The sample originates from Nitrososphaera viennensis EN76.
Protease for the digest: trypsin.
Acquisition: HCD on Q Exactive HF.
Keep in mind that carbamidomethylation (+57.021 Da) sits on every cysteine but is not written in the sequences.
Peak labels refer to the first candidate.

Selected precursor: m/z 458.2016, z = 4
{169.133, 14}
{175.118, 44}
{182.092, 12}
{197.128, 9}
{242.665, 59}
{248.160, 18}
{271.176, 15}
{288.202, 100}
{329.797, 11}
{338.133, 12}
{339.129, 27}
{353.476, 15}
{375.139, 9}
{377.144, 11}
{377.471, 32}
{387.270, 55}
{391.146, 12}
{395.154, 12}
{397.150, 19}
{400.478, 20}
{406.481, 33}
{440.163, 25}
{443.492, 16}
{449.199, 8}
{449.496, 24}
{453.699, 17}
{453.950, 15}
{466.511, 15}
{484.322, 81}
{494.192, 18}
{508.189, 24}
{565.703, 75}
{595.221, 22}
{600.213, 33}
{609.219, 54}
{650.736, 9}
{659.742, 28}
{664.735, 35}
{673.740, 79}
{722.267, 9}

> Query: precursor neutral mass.
First m/z − 1.00728, then × 4: 1828.777 Da.

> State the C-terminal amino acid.
Arginine (R)

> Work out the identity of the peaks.
175.118: y1, 288.202: y2, 387.270: y3, 484.322: y4, 242.665: y4^2, 375.139: b6^2, 508.189: b8^2, 339.129: b8^3, 565.703: b9^2, 377.471: b9^3, 609.219: b10^2, 406.481: b10^3, 673.740: b11^2, 449.496: b11^3, 722.267: b12^2, 271.176: y2-NH3, 600.213: b10-H2O^2, 664.735: b11-H2O^2, 453.699: p-H2O^4, 453.950: p-NH3^4, 169.133: internal-PV-CO, 197.128: internal-PV

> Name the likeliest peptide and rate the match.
{"[-17.0265]-QM[+15.9949]SHEHEHDSEPVLR": 0.98}

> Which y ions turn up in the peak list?
y1, y2, y3 and y4.

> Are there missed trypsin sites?
No missed sites.